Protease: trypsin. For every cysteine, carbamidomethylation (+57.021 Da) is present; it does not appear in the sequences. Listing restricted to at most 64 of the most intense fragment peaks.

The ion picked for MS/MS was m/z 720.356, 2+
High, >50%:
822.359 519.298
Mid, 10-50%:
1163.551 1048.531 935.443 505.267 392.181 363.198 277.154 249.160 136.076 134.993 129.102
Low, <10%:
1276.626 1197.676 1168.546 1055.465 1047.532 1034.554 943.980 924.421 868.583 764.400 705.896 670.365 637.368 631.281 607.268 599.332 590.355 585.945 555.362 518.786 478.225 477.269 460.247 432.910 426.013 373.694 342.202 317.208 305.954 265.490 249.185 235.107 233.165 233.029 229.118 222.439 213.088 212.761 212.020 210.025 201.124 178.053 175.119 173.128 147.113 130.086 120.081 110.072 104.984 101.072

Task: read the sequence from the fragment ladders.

Taking the precursor at m/z 720.356 with its charge of 2+, we get a neutral mass of 1438.697 Da.

Series: y; read from: C-terminus; start: water plus a proton (19.018):
y1 175.119: +156.101 = R
y3 363.198: +188.079 = possibly G + M, or S + T (order not shown)
y4 478.225: +115.027 = D
y5 607.268: +129.043 = E
y7 822.359: +215.091 = possibly N + T, or Q + S (order not shown)
y8 935.443: +113.084 = L/I
y9 1048.531: +113.088 = L/I
y10 1163.551: +115.020 = D
y11 1276.626: +113.075 = L/I
MH+ - last y ion: 163.08 = Y

For the b series, read from the N-terminus and start from a proton (1.007):
b2 277.154: +276.147 = possibly L/I + Y (order not shown)
b3 392.181: +115.027 = D
b4 505.267: +113.086 = L/I

Putting the steps together: YLDLL{215.091}ED{188.079}R. This is not a full sequence. Any L could be I.

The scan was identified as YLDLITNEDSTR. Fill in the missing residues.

215.091 Da is TN, whose residues add up to 215.091.
188.079 Da is ST, whose residues add up to 188.080.
Peptide mass: 1438.694 Da (calculated).

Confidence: 0.99
Peak labels: 175.119 [y1], 363.198 [y3], 478.225 [y4], 607.268 [y5], 822.359 [y7], 935.443 [y8], 1048.531 [y9], 1163.551 [y10], 1276.626 [y11], 277.154 [b2], 392.181 [b3], 505.267 [b4], 249.160 [a2], 477.269 [a4], 201.124 [internal LD-CO], 229.118 [internal LD], 342.202 [internal LDL], 136.076 [Y immonium]